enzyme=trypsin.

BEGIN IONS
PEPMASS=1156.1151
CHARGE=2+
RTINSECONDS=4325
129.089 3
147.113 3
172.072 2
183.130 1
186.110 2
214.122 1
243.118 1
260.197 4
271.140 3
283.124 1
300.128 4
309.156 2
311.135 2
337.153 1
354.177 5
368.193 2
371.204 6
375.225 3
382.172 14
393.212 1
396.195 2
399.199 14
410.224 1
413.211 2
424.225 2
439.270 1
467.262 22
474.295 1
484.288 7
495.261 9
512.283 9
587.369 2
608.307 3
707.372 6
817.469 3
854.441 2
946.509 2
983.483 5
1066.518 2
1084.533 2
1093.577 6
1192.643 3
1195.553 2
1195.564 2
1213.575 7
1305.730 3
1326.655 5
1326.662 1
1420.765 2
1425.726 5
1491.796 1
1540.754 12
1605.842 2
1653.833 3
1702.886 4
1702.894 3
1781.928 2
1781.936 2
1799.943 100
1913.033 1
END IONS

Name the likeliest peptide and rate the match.
GAGNVIPPNADLVFETELVDIK (near certain)

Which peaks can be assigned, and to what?
m/z 147.113: y1
m/z 172.072: int GN
m/z 260.197: y2
m/z 271.140: int GNV
m/z 300.128: b4
m/z 309.156: int PPN
m/z 371.204: a5
m/z 375.225: y3
m/z 382.172: b5-NH3
m/z 399.199: b5
m/z 474.295: y4
m/z 484.288: a6
m/z 495.261: b6-NH3
m/z 512.283: b6
m/z 587.369: y5
m/z 608.307: int PPNADL
m/z 817.469: y7
m/z 946.509: y8
m/z 1093.577: y9
m/z 1192.643: y10
m/z 1305.730: y11
m/z 1420.765: y12
m/z 1491.796: y13
m/z 1605.842: y14
m/z 1702.886: y15
m/z 1781.936: y16-H2O
m/z 1799.943: y16
m/z 1913.033: y17

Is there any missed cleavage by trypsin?
None were missed.

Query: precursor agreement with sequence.
theoretical_mz=1156.1126; error=+2.1 ppm.

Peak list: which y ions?
y1, y2, y3, y4, y5, y7, y8, y9, y10, y11, y12, y13, y14, y15, y16 and y17.

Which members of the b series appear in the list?
b4, b5 and b6.